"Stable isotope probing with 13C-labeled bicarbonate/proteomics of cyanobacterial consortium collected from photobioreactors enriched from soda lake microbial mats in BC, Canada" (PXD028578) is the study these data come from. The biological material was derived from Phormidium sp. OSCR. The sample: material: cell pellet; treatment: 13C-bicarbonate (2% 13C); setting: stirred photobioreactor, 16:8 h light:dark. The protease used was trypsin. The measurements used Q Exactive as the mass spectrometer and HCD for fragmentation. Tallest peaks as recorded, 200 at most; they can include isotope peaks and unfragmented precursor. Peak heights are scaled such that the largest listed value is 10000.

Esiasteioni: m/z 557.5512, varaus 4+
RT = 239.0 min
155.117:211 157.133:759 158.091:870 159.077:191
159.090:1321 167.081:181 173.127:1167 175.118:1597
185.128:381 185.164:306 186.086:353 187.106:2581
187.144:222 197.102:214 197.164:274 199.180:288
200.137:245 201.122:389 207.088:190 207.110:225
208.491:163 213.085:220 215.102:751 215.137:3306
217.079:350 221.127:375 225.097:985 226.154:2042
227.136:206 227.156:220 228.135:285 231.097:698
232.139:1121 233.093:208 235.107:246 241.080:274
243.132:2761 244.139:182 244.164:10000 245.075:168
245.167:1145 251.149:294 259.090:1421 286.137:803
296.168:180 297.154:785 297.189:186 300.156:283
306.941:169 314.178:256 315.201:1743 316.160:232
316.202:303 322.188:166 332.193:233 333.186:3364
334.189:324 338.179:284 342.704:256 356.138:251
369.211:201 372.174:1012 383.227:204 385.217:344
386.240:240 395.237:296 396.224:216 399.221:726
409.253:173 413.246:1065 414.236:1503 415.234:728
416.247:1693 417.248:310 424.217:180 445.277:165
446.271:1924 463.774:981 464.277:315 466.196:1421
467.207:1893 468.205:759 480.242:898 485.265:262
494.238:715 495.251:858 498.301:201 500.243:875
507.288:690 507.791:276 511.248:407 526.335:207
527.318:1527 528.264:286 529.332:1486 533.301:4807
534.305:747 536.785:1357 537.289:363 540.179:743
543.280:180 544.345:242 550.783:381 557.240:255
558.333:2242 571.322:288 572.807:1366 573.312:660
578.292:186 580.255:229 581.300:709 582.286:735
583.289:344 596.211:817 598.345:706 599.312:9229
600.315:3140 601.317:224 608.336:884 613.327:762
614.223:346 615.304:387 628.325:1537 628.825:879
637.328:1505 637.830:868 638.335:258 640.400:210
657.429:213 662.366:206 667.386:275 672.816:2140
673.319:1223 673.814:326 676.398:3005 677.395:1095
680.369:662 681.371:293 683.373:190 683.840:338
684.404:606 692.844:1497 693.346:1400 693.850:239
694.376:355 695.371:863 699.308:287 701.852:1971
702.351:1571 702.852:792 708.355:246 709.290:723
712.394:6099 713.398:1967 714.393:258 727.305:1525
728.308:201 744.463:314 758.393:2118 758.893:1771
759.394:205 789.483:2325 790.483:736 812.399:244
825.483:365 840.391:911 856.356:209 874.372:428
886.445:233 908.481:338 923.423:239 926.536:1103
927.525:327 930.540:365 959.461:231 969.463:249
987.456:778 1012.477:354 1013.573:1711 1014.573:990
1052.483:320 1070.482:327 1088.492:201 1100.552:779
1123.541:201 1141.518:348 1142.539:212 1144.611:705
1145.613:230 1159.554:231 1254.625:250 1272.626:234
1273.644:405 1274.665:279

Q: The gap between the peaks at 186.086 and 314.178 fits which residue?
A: The gap comes to 128.092. The residue that fits is lysine (K), residue mass 128.095.

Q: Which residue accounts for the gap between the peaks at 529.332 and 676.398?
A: They sit 147.066 apart, and that matches phenylalanine (F) (residue mass 147.068).

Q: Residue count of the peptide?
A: Length: 20 residues.

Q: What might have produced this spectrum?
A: NAKVDAILEEMSHLFLTAPK [very high, 99%]

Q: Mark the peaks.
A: internal-AI-CO at 157.133 | a2 at 158.091 | internal-AI at 185.128 | b2 at 186.086 | internal-VD-CO at 187.106 | internal-LT-CO at 187.144 | internal-SH-CO at 197.102 | internal-AK at 200.137 | internal-SH-H2O at 207.088 | internal-VD at 215.102 | internal-LT at 215.137 | internal-SH at 225.097 | y2-H2O at 226.154 | y2-NH3 at 227.136 | y2-H2O 13C at 227.156 | internal-EE-CO at 231.097 | internal-EE-H2O at 241.080 | internal-LE at 243.132 | y2 at 244.164 | y2 13C at 245.167 | internal-HL at 251.149 | internal-EE at 259.090 | internal-VDA at 286.137 | b3-H2O at 296.168 | b3-NH3 at 297.154 | y3-H2O at 297.189 | b6++ at 300.156 | b3 at 314.178 | y3 at 315.201 | y3 13C at 316.202 | internal-SHL at 338.179 | internal-MSH at 356.138 | internal-LEE at 372.174 | internal-LTAP at 383.227 | y7-H2O++ at 386.240 | b4-H2O at 395.237 | b4-NH3 at 396.224 | y4-NH3 at 399.221 | b4 at 413.246 | y4 at 416.247 | y4 13C at 417.248 | y8++ at 463.774 | y8++ 13C at 464.277 | y9++ at 507.288 | y9++ 13C at 507.791 | b5-NH3 at 511.248 | y5 at 529.332 | y10++ at 572.807 | y10++ 13C at 573.312 | b6-H2O at 581.300 | b6-NH3 at 582.286 | b6-NH3 13C at 583.289 | b6 at 599.312 | b6 13C at 600.315 | b6 13C2 at 601.317 | y11-H2O++ at 628.325 | y11-H2O++ 13C at 628.825 | y11++ at 637.328 | y11++ 13C at 637.830 | y11++ 13C2 at 638.335 | y6 at 676.398 | y6 13C at 677.395 | a7 at 684.404 | y12-H2O++ at 692.844 | y12-H2O++ 13C at 693.346 | y12-H2O++ 13C2 at 693.850 | b7-H2O at 694.376 | b7-NH3 at 695.371 | y12++ at 701.852 | y12++ 13C at 702.351 | y12++ 13C2 at 702.852 | b7 at 712.394 | b7 13C at 713.398 | y13++ at 758.393 | y13++ 13C at 758.893 | y13++ 13C2 at 759.394 | y7 at 789.483 | y7 13C at 790.483 | b8 at 825.483 | y8 at 926.536 | y9 at 1013.573 | y9 13C at 1014.573 | y10 at 1144.611 | y10 13C at 1145.613 | y11 at 1273.644

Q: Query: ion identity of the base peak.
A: The signal at m/z 244.164 is annotated y2: the last 2 residues (PK), charge 1+.

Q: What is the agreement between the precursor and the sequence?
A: The m/z calculates to 557.5502, so the error is +1.7 ppm.

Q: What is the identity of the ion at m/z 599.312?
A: The ion at m/z 599.312 is b6, corresponding to the first 6 residues (NAKVDA), charge 1+.